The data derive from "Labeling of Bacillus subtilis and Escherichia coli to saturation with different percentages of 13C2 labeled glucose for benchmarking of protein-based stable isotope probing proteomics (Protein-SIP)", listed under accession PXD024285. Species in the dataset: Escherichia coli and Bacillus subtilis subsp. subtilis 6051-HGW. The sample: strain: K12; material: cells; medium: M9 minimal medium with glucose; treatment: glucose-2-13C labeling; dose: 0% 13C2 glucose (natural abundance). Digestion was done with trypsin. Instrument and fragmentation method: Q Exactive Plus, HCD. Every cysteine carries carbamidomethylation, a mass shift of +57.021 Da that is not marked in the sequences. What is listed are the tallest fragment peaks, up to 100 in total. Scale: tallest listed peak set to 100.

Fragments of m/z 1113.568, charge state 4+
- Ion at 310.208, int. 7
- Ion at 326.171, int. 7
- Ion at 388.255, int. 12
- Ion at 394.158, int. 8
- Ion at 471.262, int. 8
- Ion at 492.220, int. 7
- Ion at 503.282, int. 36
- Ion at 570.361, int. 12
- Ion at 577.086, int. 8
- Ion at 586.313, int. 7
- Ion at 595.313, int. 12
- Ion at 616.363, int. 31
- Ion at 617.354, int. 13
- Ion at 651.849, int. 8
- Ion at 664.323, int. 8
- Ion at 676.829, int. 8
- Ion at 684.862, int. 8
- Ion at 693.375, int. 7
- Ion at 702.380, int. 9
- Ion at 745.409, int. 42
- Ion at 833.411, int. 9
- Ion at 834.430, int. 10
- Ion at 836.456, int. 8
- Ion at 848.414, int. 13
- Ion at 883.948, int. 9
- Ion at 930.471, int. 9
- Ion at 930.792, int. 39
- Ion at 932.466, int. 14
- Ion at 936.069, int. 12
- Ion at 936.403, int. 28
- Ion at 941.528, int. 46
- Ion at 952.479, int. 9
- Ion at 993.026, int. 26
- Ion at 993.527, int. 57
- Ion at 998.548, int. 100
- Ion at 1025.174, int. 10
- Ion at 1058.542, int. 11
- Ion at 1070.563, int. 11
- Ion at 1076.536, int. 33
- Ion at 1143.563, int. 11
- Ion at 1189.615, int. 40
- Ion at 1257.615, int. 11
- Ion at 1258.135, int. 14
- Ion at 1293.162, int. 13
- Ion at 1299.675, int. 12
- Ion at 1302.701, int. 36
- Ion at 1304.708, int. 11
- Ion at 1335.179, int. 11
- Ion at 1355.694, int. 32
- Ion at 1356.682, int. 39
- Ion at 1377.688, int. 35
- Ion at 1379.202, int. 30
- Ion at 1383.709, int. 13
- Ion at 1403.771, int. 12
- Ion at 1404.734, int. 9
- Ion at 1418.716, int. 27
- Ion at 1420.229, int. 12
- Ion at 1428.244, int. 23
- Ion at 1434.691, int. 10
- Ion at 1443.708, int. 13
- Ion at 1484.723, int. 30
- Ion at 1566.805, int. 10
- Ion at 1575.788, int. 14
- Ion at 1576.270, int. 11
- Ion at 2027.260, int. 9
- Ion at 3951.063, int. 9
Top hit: FRELASEVGSLLTYEATADLETEKVTIEGWNGPVEIDQIK (fairly high)
Mods: none
Elemental formula: C198H312N48O68
Calculated monoisotopic mass: 4450.2432 Da
Explained intensity: 49%
Backbone bonds with an ion: 16 of 39
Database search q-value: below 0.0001
Protein match: Uracil phosphoribosyltransferase (upp, P0A8F2)
Measured neutral mass: 4450.243 Da
Fragment matches: y3 (388.26) | y4 (503.28) | y5 (616.36) | y6 (745.41) | y8 (941.53) | y8²⁺ (471.26) | y9 (998.55) | y12 (1355.69) | y13 (1484.72) | b7 (833.41) | b8 (932.47) | b10 (1076.54) | b11 (1189.62) | b11²⁺ (595.31) | b12 (1302.70) | b12²⁺ (651.85) | b13 (1403.77) | b13²⁺ (702.38) | b14 (1566.81) | b16²⁺ (883.95) | y26-NH3²⁺ (1434.69) | b11-H2O²⁺ (586.31) | b13-H2O²⁺ (693.38) | b26-H2O²⁺ (1418.72) | PVE internal (326.17) | TYE internal (394.16)